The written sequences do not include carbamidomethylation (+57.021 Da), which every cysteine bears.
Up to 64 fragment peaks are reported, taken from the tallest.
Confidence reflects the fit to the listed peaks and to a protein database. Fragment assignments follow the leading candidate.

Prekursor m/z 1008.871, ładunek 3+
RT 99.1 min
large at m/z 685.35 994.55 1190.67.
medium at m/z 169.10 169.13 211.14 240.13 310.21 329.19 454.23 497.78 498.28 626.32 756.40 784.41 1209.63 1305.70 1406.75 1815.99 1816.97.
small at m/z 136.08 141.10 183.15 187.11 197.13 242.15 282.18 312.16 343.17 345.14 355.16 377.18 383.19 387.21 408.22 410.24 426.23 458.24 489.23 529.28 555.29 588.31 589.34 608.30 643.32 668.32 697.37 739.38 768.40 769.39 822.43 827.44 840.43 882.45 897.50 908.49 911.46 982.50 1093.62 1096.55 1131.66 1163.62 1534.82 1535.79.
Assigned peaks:
141.10 → int. PA-CO
169.10 → int. PA
169.13 → int. VP-CO
183.15 → int. IP-CO
187.11 → a2
197.13 → int. VP
211.14 → int. IP
240.13 → int. PAA
242.15 → int. IQ
282.18 → int. IPA
310.21 → int. VPL
312.16 → b3
329.19 → y3
343.17 → y6++
345.14 → int. QTD
383.19 → b4
387.21 → int. APAF
410.24 → int. PAIQ
426.23 → a5
454.23 → b5
458.24 → int. PAFAA
489.23 → y4
497.78 → y9++
529.28 → int. PAFAAA
555.29 → int. PAAPAF
626.32 → int. PAIQTD
668.32 → y6-NH3
685.35 → y6
769.39 → b8
784.41 → y7
840.43 → b9
897.50 → y8
908.49 → y17++
911.46 → b10
982.50 → b11
994.55 → y9
1093.62 → y10
1096.55 → b12
1190.67 → y11
1209.63 → b13
1305.70 → y12
1406.75 → y13
1534.82 → y14
1815.99 → y17
Rank 1: DVPAAPAFAAANIPAIQTDPVPLVPVCPGR (confidence 99%)
Monoisotopic mass: 3023.5903 Da; Explained intensity: 82%; Bonds covered: 20 of 29; Taxon: Dicentrarchus labrax; Neutral mass: 3023.591 Da; Residues whose order the peaks leave open: D1-P3, P6-F8, P14-I16, P25-V26, P28-R30

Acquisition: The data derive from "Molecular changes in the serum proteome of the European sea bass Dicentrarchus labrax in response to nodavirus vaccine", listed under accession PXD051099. The biological material was derived from Dicentrarchus labrax. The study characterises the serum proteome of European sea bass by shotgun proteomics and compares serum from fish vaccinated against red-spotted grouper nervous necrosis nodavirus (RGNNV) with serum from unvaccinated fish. Enzyme used for proteolysis: trypsin. Acquired on Orbitrap Exploris 480.